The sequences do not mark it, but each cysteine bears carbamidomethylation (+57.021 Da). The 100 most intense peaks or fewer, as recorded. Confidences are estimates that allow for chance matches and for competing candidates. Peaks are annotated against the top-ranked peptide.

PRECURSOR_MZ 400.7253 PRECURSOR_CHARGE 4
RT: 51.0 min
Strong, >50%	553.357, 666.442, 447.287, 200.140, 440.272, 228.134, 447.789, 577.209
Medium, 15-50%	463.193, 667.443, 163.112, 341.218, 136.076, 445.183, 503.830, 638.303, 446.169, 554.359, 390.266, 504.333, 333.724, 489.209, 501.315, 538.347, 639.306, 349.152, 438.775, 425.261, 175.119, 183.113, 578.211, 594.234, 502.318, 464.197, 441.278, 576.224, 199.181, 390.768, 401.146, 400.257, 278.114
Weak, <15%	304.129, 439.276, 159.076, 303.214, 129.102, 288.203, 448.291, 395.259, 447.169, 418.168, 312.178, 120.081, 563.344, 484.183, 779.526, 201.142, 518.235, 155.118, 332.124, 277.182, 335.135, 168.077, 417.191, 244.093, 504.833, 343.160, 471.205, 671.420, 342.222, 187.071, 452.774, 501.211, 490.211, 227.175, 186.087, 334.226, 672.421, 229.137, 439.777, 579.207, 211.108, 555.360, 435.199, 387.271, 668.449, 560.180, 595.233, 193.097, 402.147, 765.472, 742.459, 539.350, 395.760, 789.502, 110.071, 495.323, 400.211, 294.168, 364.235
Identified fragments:
y2: 303.214
y3: 440.272
y4: 553.357
y4 2+: 277.182
y5: 666.442
y5 2+: 333.724
y6: 779.526
y6 2+: 390.266
y7 2+: 447.287
y8 2+: 503.830
b2: 186.087
b3: 349.152
b4: 463.193
b5: 594.234
y1-H2O: 129.102
y7-NH3 2+: 438.775
b2-H2O: 168.077
b3-NH3: 332.124
b4-H2O: 445.183
b4-NH3: 446.169
b5-H2O: 576.224
b5-NH3: 577.209
a4: 435.199
int(LL-CO): 199.181
int(LN-CO): 200.140
int(LL): 227.175
int(LN): 228.134
int(YN): 278.114
int(HR): 294.168
int(GYN): 335.135
int(LNL): 341.218
int(LIH): 364.235
immonium H: 110.071
immonium Y: 136.076
int(LN-CO) 13C: 201.142
int(LN) 13C: 229.137
y5 2+ 13C: 334.226
int(LNL) 13C: 342.222
y6 2+ 13C: 390.768
y7-NH3 2+ 13C: 439.276
y7-NH3 2+ 13C2: 439.777
y3 13C: 441.278
b4-NH3 13C: 447.169
y7 2+ 13C: 447.789
y7 2+ 13C2: 448.291
b4 13C: 464.197
y8 2+ 13C: 504.333
y8 2+ 13C2: 504.833
y4 13C: 554.359
y4 13C2: 555.360
b5-NH3 13C: 578.211
b5 13C: 595.233
y5 13C: 667.443
y5 13C2: 668.449
Best hit: QGYNMLNLLIHRK (0.99)
Mods: none; Calculated monoisotopic mass: 1598.8715 Da; Precursor error: +0.4 ppm; Share of listed intensity explained: 71%; Backbone bonds with an ion: 10 of 12; Protein match: Pre-mRNA-processing-splicing factor 8 (PRPF8, Q6P2Q9); Position in protein: 499-511; Species: Homo sapiens; Observed mass: 1598.872 Da

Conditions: The biological material was derived from Homo sapiens. Proteins were digested with trypsin. Fragmentation = HCD.